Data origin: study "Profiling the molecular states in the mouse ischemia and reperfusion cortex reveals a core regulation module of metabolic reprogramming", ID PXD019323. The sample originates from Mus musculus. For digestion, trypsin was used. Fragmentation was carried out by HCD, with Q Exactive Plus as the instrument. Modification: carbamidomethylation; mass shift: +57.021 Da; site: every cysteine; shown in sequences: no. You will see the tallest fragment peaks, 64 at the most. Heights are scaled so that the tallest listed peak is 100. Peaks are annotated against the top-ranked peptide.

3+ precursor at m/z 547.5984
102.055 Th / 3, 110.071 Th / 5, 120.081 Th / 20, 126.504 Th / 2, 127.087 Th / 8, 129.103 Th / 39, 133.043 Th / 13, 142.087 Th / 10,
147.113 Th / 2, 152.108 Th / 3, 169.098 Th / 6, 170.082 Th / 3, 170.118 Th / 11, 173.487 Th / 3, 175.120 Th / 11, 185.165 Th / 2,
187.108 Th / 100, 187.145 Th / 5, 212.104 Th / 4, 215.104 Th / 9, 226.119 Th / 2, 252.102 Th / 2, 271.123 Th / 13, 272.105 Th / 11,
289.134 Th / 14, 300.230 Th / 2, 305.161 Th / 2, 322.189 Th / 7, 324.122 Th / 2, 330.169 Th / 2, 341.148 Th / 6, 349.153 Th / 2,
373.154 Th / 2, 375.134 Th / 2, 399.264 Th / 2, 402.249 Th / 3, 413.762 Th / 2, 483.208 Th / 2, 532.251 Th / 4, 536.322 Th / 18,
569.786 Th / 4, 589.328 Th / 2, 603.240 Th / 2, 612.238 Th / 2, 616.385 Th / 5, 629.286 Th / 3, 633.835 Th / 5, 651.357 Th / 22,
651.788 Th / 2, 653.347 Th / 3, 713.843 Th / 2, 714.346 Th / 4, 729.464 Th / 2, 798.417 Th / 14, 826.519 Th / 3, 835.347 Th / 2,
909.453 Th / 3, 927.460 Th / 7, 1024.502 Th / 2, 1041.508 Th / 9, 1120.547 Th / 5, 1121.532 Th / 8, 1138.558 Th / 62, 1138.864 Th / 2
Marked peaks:
y1: 175.120
y2: 322.189
y3: 536.322
y5: 798.417
y6: 927.460
y7: 1041.508
y8: 1138.558
y8^2: 569.786
y9^2: 633.835
y10^2: 713.843
b2: 215.104
b3: 375.134
y2-NH3: 305.161
y6-H2O: 909.453
y8-H2O: 1120.547
y8-NH3: 1121.532
b6-NH3^2: 349.153
b10-NH3^2: 651.788
a2: 187.108
int(PN): 212.104
int(CK): 289.134
int(DK(hib)): 330.169
int(PNE): 341.148
int(PNEFD): 603.240
imm E: 102.055
imm F: 120.081
imm C(cam): 133.043
Rank 1: DVCKPNEFDK(hib)FR
P(correct): 0.90
Lower-ranked matches: n/a
Modifications: hydroxyisobutyrylation on K10 | Error: +4.2 ppm | Share of listed intensity explained: 63% | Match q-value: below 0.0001 | From protein: Protein Shroom2 (Shroom2, A2ALU4) | Position in protein: 1343-1354 | Species: Mus musculus | Neutral mass: 1639.773 Da | Order not fixed by the main ion series: D1-V2, F8-D9